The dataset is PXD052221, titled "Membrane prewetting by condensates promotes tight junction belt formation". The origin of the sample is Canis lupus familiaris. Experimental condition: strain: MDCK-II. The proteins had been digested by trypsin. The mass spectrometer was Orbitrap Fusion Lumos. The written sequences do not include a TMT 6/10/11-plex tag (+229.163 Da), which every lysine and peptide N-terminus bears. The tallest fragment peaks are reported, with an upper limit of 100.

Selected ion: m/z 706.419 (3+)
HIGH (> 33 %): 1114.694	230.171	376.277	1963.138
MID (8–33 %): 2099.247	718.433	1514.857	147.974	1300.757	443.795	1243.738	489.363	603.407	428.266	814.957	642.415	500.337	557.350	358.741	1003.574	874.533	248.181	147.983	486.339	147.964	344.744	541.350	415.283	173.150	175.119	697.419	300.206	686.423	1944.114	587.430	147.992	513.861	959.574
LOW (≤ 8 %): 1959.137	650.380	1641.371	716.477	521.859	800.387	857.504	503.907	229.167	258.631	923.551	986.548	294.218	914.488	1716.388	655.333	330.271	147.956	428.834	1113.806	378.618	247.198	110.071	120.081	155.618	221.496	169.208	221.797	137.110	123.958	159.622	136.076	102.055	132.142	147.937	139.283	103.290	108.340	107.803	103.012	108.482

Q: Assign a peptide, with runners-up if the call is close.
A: KELGLDEGVDNLK
Posterior probability: 0.99

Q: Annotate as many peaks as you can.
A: imm E (102.06), cleaved tag (230.17), b1++ (294.22), b2++ (358.74), y1 (376.28), b3++ (415.28), b4++ (443.80), y2 (489.36), b5++ (500.34), b1 (587.43), y3 (603.41), b2 (716.48), y4 (718.43), b11++ (814.96), y6-NH3 (857.50), y6 (874.53), y7-NH3 (986.55), y7 (1003.57), b6 (1114.69), b7 (1243.74), b8 (1300.76), b10 (1514.86)

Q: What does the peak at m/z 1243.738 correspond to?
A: m/z 1243.738 = b7; the first 7 residues (KELGLDE), charge 1+.